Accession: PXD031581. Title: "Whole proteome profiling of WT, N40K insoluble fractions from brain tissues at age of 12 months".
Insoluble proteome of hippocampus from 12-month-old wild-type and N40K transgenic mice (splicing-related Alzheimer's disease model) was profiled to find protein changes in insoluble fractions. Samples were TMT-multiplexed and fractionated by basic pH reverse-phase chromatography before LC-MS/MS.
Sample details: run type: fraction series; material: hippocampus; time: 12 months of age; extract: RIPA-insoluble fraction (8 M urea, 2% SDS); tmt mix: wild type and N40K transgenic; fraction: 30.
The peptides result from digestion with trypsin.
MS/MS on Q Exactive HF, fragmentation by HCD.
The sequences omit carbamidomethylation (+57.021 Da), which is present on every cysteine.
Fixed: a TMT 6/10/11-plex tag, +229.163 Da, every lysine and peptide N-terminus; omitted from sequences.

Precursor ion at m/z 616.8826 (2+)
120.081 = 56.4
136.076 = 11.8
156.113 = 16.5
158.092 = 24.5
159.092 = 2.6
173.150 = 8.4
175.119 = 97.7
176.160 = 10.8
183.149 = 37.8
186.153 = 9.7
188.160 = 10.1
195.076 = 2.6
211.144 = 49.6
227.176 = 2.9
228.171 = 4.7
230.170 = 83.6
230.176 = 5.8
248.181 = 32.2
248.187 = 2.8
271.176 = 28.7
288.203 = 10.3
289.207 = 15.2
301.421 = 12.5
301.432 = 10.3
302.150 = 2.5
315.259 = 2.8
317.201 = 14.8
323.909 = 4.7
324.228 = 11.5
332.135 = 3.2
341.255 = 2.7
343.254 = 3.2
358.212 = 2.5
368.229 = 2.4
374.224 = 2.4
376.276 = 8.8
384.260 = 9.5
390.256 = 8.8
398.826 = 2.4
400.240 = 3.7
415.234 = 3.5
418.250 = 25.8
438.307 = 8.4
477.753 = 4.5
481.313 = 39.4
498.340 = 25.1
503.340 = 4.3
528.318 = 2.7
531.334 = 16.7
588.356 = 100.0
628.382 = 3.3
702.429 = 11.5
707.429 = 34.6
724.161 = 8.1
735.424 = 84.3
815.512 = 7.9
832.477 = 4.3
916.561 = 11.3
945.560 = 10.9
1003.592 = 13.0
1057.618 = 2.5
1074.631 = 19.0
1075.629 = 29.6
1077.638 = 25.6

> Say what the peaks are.
- 175.12: y1
- 288.20: y2
- 498.34: y4
- 702.43: y6
- 815.51: y7
- 916.56: y8
- 317.20: b1
- 418.25: b2
- 531.33: b3
- 588.36: b4
- 735.42: b5
- 832.48: b6
- 945.56: b7
- 158.09: y1-17
- 271.18: y2-17
- 384.26: y3-17
- 481.31: y4-17
- 628.38: y5-17
- 400.24: b2-18
- 289.21: a1
- 390.26: a2
- 503.34: a3
- 707.43: a5
- 183.15: internal PL-28
- 211.14: internal PL
- 227.18: internal LI
- 302.15: internal GFP
- 324.23: internal PLI
- 358.21: internal FPL
- 415.23: internal LGFP
- 120.08: F immonium
- 230.17: tag ion

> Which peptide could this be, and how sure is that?
STLGFPLIR [0.99]

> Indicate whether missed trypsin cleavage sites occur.
No.

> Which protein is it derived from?
Vacuolar protein sorting 13D (Vps13d, B1ART2), residues 4016 to 4024.

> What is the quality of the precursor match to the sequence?
That is an error of +1.2 ppm, since the calculated m/z is 616.8819.